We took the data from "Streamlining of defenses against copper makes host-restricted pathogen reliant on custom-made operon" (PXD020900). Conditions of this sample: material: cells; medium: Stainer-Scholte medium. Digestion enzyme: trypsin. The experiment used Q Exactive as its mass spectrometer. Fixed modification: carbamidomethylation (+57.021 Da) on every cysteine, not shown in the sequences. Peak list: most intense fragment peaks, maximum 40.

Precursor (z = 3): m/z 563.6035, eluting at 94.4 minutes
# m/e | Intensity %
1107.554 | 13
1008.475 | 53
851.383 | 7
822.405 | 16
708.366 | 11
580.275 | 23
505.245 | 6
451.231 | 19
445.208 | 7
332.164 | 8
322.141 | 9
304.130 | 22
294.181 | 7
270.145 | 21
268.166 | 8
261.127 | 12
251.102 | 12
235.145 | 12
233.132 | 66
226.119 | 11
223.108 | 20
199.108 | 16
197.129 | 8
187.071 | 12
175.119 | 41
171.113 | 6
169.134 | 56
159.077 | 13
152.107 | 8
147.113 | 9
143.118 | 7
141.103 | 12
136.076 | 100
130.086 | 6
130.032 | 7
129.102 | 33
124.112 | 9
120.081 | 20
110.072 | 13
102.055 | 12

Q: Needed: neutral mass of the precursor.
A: Take the m/z, subtract 1.00728, multiply what remains by 3, and you get 1687.789 Da.

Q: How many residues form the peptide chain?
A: It has 14 residues.

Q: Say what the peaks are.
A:
102.06 imm(E)
120.08 imm(F)
136.08 imm(Y)
159.08 internal AS
175.12 y1
187.07 internal GE
197.13 b2-64
223.11 internal SY-28
226.12 y3^2
233.13 a2
251.10 internal SY
261.13 b2
268.17 b3-64
304.13 internal ASY-18
322.14 internal ASY
332.16 b3
451.23 y3
580.28 y4
708.37 y5
822.41 y6
1008.48 y8
1107.55 y9

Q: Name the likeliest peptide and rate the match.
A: M(+15.99)IASYVGENKEFER (prob. 99%)